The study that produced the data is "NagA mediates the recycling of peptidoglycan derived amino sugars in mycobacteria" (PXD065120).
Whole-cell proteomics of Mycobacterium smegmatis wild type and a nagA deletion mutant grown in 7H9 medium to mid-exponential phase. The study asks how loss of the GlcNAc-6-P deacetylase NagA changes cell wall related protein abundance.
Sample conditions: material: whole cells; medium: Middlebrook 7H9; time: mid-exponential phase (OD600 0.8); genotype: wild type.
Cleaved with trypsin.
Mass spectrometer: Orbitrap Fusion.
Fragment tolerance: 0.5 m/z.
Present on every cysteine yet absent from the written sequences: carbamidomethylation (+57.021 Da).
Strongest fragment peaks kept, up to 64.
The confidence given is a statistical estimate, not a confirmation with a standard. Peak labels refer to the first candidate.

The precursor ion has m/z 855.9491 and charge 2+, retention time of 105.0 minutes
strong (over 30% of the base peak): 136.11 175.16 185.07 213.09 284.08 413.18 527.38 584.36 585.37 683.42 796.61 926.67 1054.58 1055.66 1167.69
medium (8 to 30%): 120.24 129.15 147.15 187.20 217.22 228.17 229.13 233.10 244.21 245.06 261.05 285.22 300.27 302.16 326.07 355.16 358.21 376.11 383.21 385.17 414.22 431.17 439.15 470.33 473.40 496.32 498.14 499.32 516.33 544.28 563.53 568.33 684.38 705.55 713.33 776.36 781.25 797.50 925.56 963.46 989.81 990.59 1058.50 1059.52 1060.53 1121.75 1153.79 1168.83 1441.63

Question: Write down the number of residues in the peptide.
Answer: Peptide length = 16 residues.

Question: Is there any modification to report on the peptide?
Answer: No modifications to list.

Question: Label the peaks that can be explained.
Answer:
ion	m/z
y1	175.16
b2	187.20
b3-H2O	284.08
b3	302.16
y3-H2O	355.16
b4-H2O	413.18
b4	431.17
y4	470.33
a5	516.33
y5	527.38
b5	544.28
y6	584.36
y6 isotope	585.37
y7	683.42
y7 isotope	684.38
y13++	705.55
y8	796.61
y8 isotope	797.50
y9	925.56
y10	1054.58
y10 isotope	1055.66
y11	1167.69
y11 isotope	1168.83

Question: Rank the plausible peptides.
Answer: ADDELLEELVGGPVVR [confident]